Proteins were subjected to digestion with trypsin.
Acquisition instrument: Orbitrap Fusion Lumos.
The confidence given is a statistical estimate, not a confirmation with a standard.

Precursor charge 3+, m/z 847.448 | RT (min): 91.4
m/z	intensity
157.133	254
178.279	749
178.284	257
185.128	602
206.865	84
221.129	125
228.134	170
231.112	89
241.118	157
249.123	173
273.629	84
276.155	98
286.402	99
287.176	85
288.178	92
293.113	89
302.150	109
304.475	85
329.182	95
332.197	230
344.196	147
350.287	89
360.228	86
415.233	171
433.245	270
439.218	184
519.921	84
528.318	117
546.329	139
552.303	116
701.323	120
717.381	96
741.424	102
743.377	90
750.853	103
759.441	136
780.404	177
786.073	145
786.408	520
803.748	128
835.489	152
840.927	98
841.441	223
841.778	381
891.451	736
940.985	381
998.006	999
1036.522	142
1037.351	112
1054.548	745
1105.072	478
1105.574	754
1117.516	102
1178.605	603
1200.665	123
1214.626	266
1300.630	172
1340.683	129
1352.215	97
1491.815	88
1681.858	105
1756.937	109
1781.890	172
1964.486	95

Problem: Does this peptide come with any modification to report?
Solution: No.

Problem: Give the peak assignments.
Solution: a2+ at 157.133, b2+ at 185.128, int. FT-CO at 221.129, int. LN at 228.134, int. FT-H2O at 231.112, int. FT at 249.123, y2+ at 276.155, int. YE at 293.113, int. TLN at 329.182, b3+ at 332.197, b4-H2O+ at 415.233, b4+ at 433.245, y3+ at 439.218, b5-H2O+ at 528.318, b5+ at 546.329, y4+ at 552.303, b7-H2O+ at 741.424, b7+ at 759.441, y20+++ at 786.073, y7+ at 835.489, y14++ at 840.927, prec-H2O+++ at 841.441, prec-NH3+++ at 841.778, y15++ at 891.451, y16++ at 940.985, y17++ at 998.006, y18++ at 1054.548, y19++ at 1105.072, y19++ M+1 at 1105.574, y20++ at 1178.605, y10+ at 1200.665, b12+ at 1340.683, y15+ at 1781.890

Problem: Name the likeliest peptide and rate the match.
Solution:
1. IAFTLNVTSETYHDIAVLLYEK (0.99)